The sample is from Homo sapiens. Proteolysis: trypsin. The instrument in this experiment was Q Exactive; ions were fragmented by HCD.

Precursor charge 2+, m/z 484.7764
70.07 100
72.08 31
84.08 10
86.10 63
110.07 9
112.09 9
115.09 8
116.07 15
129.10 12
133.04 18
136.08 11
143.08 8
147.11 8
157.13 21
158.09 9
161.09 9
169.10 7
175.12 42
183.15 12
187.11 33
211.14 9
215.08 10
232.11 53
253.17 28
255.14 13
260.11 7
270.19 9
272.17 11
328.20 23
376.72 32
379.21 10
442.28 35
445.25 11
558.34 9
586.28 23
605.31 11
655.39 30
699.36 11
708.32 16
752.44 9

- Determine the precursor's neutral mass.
  The value is 967.538 Da, the product of (m/z − 1.00728) and 2.

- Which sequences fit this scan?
  IRLPGC(cam)PR
Estimated probability: 98%
Not ruled out: nothing close

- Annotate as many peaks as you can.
  70.07  imm(P)
86.10  imm(L/I)
112.09  imm(R-NH3)
133.04  imm(C(cam))
158.09  y1-NH3+
175.12  y1+
253.17  b2-NH3+
255.14  y2-NH3+
270.19  b2+
272.17  y2+
586.28  y5+
699.36  y6+

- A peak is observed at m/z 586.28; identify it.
  The m/z 586.28 peak is y5+, meaning the last 5 residues (PGCPR), charge 1+.

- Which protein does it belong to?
  Choriogonadotropin subunit beta variant 1 (CGB1, A6NKQ9), residues 117 to 124 (other genes whose proteins hold it: 4).